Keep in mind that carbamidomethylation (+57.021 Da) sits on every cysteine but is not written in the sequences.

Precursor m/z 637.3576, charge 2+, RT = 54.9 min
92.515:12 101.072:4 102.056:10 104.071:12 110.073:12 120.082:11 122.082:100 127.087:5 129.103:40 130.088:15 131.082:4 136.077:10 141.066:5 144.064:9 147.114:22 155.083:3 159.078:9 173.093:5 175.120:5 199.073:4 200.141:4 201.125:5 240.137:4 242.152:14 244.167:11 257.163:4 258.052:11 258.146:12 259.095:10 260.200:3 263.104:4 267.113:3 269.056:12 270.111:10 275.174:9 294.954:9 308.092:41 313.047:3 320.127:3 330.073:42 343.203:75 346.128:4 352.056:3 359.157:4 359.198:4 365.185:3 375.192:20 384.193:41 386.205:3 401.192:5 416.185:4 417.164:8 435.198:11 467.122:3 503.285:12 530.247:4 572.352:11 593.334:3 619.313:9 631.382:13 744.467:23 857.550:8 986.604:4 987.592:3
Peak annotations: y1 +K (147.114) | y2 +Q (275.174) | y4 +VE (503.285) | y5 +K (631.382) | y6 +L (744.467) | y7 +I (857.550) | b2 +AS (159.078) | b4 +EE (417.164) | b5 +I (530.247) | y1-H2O (129.103) | y1-NH3 (130.088) | y2-H2O (257.163) | y2-NH3 (258.146) | y3-H2O (386.205) | b2-H2O (141.066) | b3-H2O (270.111) | a2 (131.082) | int(SEE) (346.128) | imm. Q (101.072) | imm. E (102.056)
Match: ASEEILKVEQK (confident)
Molecular formula: C55H96N14O20 | Calculated monoisotopic mass: 1272.6925 Da | Cleavages seen: 7 of 10 | Neutral mass: 1272.701 Da

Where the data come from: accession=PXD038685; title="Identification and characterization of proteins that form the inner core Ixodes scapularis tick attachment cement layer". Species in the dataset: Ixodes scapularis and Oryctolagus cuniculus. The sample: extract: urea protein extract, trypsin digest. Proteins were cut into peptides with trypsin. Data were collected on Q Exactive HF.